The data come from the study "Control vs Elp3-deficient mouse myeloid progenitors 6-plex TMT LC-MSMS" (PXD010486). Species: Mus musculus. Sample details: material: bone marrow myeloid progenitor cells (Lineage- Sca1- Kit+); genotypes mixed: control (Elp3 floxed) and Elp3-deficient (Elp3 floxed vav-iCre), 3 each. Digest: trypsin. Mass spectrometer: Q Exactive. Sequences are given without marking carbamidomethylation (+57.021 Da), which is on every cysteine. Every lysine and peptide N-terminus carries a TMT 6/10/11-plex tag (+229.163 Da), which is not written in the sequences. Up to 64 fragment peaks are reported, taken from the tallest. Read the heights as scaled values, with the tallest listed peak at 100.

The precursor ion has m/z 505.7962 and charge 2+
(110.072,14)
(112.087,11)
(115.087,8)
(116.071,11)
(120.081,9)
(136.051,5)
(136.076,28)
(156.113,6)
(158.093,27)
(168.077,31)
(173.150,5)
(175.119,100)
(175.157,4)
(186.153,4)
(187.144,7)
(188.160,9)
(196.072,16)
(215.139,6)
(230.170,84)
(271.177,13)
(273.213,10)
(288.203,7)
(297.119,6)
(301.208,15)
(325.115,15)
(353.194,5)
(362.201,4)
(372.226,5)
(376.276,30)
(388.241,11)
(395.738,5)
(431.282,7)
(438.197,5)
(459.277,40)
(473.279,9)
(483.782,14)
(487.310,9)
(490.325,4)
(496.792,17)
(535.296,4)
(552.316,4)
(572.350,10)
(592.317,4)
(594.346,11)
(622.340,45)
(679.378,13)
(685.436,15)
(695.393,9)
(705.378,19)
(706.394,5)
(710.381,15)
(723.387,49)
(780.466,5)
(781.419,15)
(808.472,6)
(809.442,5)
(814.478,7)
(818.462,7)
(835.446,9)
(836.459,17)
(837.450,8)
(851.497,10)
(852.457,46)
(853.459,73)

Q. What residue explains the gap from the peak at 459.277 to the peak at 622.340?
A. The match is tyrosine (Y): gap 163.063, residue mass 163.063.

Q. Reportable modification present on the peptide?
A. No, none.

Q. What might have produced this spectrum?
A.
- ASAYTLR | 99%

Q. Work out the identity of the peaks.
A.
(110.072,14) ?
(112.087,11) Imm-R-NH3
(115.087,8) ?
(116.071,11) ?
(120.081,9) ?
(136.051,5) ?
(136.076,28) Imm-Y
(156.113,6) ?
(158.093,27) y1-NH3+
(168.077,31) ?
(173.150,5) ?
(175.119,100) y1+
(175.157,4) ?
(186.153,4) ?
(187.144,7) int. TL-CO
(188.160,9) ?
(196.072,16) ?
(215.139,6) int. TL
(230.170,84) whole tag
(271.177,13) y2-NH3+
(273.213,10) a1+
(288.203,7) y2+
(297.119,6) ?
(301.208,15) b1+
(325.115,15) ?
(353.194,5) ?
(362.201,4) ?
(372.226,5) y3-NH3+
(376.276,30) ?
(388.241,11) b2+
(395.738,5) ?
(431.282,7) a3+
(438.197,5) ?
(459.277,40) b3+
(473.279,9) ?
(483.782,14) ?
(487.310,9) ?
(490.325,4) ?
(496.792,17) precursor-H2O++
(535.296,4) ?
(552.316,4) y4+
(572.350,10) ?
(592.317,4) ?
(594.346,11) a4+
(622.340,45) b4+
(679.378,13) ?
(685.436,15) ?
(695.393,9) a5+
(705.378,19) b5-H2O+
(706.394,5) ?
(710.381,15) y6+
(723.387,49) b5+
(780.466,5) ?
(781.419,15) ?
(808.472,6) ?
(809.442,5) ?
(814.478,7) ?
(818.462,7) b6-H2O+
(835.446,9) ?
(836.459,17) ?
(837.450,8) ?
(851.497,10) ?
(852.457,46) ?
(853.459,73) ?

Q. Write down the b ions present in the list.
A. b1, b2, b3, b4 and b5.

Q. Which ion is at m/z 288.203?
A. The peak at m/z 288.203 is y2+: the last 2 residues (LR), charge 1+.